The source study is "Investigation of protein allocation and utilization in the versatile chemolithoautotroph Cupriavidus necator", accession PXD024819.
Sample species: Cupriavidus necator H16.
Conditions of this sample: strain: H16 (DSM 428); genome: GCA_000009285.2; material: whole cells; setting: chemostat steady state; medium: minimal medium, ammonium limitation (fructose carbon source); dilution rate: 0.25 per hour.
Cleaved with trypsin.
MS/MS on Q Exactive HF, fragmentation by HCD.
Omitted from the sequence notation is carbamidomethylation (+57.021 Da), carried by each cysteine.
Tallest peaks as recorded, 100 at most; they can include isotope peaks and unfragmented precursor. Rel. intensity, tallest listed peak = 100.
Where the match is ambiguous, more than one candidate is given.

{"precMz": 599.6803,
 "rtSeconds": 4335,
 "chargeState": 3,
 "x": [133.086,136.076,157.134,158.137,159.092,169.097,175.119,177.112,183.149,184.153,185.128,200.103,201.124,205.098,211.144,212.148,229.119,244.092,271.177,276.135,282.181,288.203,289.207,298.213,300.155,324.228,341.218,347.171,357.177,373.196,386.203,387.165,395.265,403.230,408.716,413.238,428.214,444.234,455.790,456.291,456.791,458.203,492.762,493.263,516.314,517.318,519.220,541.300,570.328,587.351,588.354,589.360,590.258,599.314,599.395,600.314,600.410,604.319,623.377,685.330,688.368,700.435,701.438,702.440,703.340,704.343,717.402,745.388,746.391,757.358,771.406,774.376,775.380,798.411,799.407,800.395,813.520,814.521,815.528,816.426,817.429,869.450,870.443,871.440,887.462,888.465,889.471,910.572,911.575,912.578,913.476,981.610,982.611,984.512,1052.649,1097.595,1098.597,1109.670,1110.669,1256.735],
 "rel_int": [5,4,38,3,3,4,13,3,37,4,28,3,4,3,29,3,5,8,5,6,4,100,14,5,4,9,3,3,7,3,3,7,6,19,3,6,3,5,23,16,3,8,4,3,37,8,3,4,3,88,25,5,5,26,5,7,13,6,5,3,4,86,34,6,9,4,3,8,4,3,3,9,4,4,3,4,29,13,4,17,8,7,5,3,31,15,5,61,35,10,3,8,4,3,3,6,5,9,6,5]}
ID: ALLDQFGAAPLLALDLR
Confidence: 99%
Modifications: none
Elemental formula: C83H137N21O23
Bonds covered: 15 of 16
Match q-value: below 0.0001
From protein: Nicotinate-nucleotide--dimethylbenzimidazole phosphoribosyltransferase (cobT, Q0K7H7)
Labelled peaks: a(2) 157.13, a(2) isotope 158.14, internal AP 169.10, y(1) 175.12, internal PL-CO 183.15, internal PL-CO isotope 184.15, b(2) 185.13, internal GAA 200.10, internal LD-CO 201.12, internal FG 205.10, internal PL 211.14, internal PL isotope 212.15, internal LD 229.12, internal DQ 244.09, y(2)-NH3 271.18, internal QF 276.14, internal APL 282.18, y(2) 288.20, y(2) isotope 289.21, b(3) 298.21, internal ALD 300.16, internal PLL 324.23, internal FGAA 347.17, internal LDQ 357.18, y(3)-NH3 386.20, internal APLL 395.27, y(3) 403.23, b(4) 413.24, y(8)++ 455.79, y(8)++ isotope 456.29, y(8)++ 2nd isotope 456.79, y(4) 516.31, y(4) isotope 517.32, b(5) 541.30, y(5)-NH3 570.33, y(5) 587.35, y(5) isotope 588.35, y(5) 2nd isotope 589.36, internal PLLALD 623.38, b(6) 688.37, y(6) 700.44, y(6) isotope 701.44, y(6) 2nd isotope 702.44, b(7) 745.39, b(7) isotope 746.39, b(8)-H2O 798.41, y(7) 813.52, y(7) isotope 814.52, y(7) 2nd isotope 815.53, b(8) 816.43, b(8) isotope 817.43, b(9)-H2O 869.45, b(9) 887.46, b(9) isotope 888.47, b(9) 2nd isotope 889.47, y(8) 910.57, y(8) isotope 911.58, y(8) 2nd isotope 912.58, y(9) 981.61, y(9) isotope 982.61, b(10) 984.51, y(10) 1052.65, b(11) 1097.60, b(11) isotope 1098.60, y(11) 1109.67, y(11) isotope 1110.67, y(12) 1256.74